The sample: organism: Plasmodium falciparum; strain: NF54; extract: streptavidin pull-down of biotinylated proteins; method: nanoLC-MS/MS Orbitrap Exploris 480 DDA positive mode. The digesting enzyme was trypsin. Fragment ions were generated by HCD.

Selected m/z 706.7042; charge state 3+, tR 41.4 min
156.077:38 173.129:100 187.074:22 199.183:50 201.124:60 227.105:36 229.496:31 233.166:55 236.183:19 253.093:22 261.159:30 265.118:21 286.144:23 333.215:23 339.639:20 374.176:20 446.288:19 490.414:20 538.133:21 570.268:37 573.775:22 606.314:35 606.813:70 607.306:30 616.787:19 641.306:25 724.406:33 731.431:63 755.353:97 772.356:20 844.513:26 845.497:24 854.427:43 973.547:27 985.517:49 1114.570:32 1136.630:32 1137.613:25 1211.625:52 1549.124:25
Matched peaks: b2 = 253.09; y3 = 333.22; b5 = 570.27; b6 = 641.31; y7 = 731.43; b7 = 755.35; y8 = 844.51; b8 = 854.43; y9 = 973.55; y10 = 1136.63
First choice: HDVFAANVQYELGDLLSVK
Certainty: 0.99
Elemental formula: C96H148N24O30; Monoisotopic mass: 2117.0793 Da; Explained intensity: 28%; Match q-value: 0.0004; Order not fixed by the main ion series: H1-D2, V3-A5, G13-L16, S17-K19